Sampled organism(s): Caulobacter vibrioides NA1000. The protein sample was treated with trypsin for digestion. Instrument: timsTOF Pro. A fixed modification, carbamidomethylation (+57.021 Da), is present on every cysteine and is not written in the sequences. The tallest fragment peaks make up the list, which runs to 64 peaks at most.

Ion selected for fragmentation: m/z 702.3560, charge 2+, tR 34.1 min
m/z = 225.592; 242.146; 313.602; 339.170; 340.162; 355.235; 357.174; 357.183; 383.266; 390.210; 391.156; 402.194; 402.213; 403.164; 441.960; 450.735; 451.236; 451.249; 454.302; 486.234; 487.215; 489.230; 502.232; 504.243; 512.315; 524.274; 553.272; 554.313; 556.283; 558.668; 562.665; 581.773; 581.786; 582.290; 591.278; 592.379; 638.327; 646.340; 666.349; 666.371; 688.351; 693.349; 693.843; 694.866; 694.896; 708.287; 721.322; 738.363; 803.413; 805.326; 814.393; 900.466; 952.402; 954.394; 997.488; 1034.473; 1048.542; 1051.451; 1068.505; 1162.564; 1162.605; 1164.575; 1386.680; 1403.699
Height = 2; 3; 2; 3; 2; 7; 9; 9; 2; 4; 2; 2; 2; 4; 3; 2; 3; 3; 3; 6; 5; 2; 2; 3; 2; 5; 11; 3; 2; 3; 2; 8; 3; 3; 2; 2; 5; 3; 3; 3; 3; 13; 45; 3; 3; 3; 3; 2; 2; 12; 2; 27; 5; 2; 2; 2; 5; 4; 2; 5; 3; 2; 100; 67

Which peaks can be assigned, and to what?
390.210 = y4, 553.272 = y5, 666.349 = y6, 803.413 = y7, 402.213 = y7^2, 900.466 = y8, 450.735 = y8^2, 524.274 = y9^2, 1162.564 = y10, 581.786 = y10^2, 638.327 = y11^2, 242.146 = b2, 357.174 = b3, 504.243 = b4, 738.363 = b6, 339.170 = b3-H2O, 486.234 = b4-H2O, 487.215 = b4-NH3, 721.322 = b6-NH3, 997.488 = b8-NH3, 1068.505 = b9-NH3, 693.349 = p-H2O^2, 693.843 = p-NH3^2, 1403.699 = p, 582.290 = y10^2 isotope

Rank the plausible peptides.
QLDFPHIYASGR
Assignment confidence: 0.99

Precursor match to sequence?
We calculate m/z 702.3570, so the error is -1.4 ppm.

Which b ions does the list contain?
b2, b3, b4 and b6.

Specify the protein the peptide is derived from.
Large ribosomal subunit assembly factor BipA (bipA, A0A0H3C6J8), residues 159 to 170.